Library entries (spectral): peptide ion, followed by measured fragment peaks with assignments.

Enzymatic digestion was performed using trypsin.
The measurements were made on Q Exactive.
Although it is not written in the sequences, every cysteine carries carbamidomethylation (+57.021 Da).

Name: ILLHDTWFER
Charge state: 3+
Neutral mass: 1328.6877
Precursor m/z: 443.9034
         No.          m/e    Rel. Int.   Annotation
===================================================
           1      102.055          2.5       imm. E
           2      110.072         44.3       imm. H
           3      112.087          1.5   imm. R-NH3
           4      116.071          1.7
           5      120.081         18.4       imm. F
           6      129.103          6.9
           7      130.065          3.4
           8      130.086          2.4
           9      136.075          4.4
          10      147.113          6.2
          11      159.092         16.1       imm. W
          12      166.061          8.6
          13      173.129          2.1
          14      175.119         22.3           y1
          15      178.134          3.2
          16      185.165          4.8
          17      187.108          1.7
          18      199.181         29.2           a2
          19      200.139          2.7
          20      201.124          1.9
          21      207.113          5.2
          22      213.160          7.9
          23      223.156          6.0   int(LH-CO)
          24      227.176          5.7           b2
          25      231.171          5.5
          26      234.124          5.8
          27      251.103          2.5
          28      251.150         16.8      int(LH)
          29      253.093         25.5      int(HD)
          30      263.102          1.5
          31      268.952          1.7
          32      277.118          1.5      int(FE)
          33      287.135          2.9       y2-NH3
          34      304.161          8.9           y2
          35      315.177          4.4
          36      336.131          1.5 int(HDT-H2O)
          37      354.142          1.8     int(HDT)
          38      364.235          5.1     int(LLH)
          39      366.178          5.7     int(LHD)
          40      390.948          1.6
          41      390.996          1.7
          42      391.023          2.1
          43      416.193          1.9
          44      434.204          4.0       y3-NH3
          45      451.230         26.5           y3
          46      479.262          1.5    int(LLHD)
          47      574.310          1.9
          48      580.309          2.5
          49      592.348          1.7           b5
          50      609.323          1.5
          51      637.310         19.4           y4
          52      651.348          2.0
          53      658.429          2.5
          54      687.290          1.7
          55      687.397          1.8
          56      694.335          3.4
          57      720.346          2.3       y5-H2O
          58      738.357         56.3           y5
          59      758.434          1.5
          60      835.374         12.8       y6-H2O
          61      853.385         96.8           y6
          62      972.433         18.0       y7-H2O
          63      990.441        100.0           y7
          64     1068.490          2.7
//
ID confidence: almost certain, 99%